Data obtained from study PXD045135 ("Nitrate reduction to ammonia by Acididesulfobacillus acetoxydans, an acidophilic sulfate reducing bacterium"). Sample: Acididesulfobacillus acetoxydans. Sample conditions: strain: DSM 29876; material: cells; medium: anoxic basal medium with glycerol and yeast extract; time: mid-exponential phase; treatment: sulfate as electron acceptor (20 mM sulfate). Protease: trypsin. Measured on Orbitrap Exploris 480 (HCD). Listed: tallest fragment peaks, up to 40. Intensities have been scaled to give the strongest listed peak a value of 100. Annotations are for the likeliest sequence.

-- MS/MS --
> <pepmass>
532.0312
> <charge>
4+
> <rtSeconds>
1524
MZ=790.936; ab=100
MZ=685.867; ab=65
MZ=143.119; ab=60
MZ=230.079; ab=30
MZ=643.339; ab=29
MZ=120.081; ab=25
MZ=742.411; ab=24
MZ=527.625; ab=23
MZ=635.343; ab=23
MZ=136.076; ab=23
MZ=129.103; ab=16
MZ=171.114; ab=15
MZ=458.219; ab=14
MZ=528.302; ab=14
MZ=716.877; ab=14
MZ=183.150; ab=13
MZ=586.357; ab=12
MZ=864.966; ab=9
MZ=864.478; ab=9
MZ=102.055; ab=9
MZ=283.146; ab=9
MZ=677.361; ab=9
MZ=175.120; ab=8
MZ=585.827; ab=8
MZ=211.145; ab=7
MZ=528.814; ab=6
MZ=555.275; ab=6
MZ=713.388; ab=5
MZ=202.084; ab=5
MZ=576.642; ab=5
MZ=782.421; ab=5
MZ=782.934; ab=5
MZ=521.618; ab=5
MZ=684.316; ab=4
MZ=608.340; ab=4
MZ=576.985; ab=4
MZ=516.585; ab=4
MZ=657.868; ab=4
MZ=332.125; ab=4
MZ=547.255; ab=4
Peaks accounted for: y6 at 586.357; b3 +RWD at 458.219; b4 +P at 555.275; b5 +E at 684.316; y1-H2O at 129.103; imm(E) at 102.055
Putative peptide: RWDPEQVEEEKIPALGTK (confidence 60%)